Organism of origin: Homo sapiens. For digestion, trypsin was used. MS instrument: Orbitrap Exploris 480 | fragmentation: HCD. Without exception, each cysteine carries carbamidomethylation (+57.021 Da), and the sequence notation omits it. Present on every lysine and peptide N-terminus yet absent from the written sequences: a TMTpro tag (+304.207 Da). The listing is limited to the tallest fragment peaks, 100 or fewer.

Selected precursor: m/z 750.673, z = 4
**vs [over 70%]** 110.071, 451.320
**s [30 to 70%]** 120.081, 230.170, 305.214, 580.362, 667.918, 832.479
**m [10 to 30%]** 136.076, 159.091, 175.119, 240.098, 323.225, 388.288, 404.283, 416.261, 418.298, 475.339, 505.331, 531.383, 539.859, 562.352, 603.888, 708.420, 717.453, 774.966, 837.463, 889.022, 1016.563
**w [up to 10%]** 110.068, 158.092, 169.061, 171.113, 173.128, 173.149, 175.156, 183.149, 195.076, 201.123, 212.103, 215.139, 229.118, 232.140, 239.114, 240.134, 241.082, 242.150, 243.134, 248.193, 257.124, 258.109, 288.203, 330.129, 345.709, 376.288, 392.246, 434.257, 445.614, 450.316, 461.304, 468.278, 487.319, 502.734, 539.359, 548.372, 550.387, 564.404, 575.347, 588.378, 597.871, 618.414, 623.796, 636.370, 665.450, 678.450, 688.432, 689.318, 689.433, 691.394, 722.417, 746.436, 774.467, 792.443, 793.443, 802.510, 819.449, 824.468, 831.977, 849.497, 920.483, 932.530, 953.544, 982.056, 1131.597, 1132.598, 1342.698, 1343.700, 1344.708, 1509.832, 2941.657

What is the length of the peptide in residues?
Peptide length = 18 residues.

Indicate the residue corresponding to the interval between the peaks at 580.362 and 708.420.
They sit 128.058 apart, and that matches glutamine (Q) (residue mass 128.059).

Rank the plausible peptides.
VKLEQQVDDLEGSLEQEK
How sure: 0.99

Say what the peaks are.
y(1) at 451.320, y(2) at 580.362, y(3) at 708.420, y(4) at 837.463, b(1) at 404.283, b(3)²⁺ at 475.339, b(4)²⁺ at 539.859, b(5)²⁺ at 603.888, b(6)²⁺ at 667.918, b(7)²⁺ at 717.453, b(8)²⁺ at 774.966, b(9)²⁺ at 832.479, b(10)²⁺ at 889.022, b(11)²⁺ at 953.544, b(12)²⁺ at 982.056, y(2)-H2O at 562.352, y(3)-NH3 at 691.394, y(3)-H2O²⁺ at 345.709, y(4)-H2O at 819.449, y(5)-H2O at 932.530, b(13)-H2O²⁺ at 1016.563, a(1) at 376.288, int. VDD at 330.129, cleaved tag at 305.214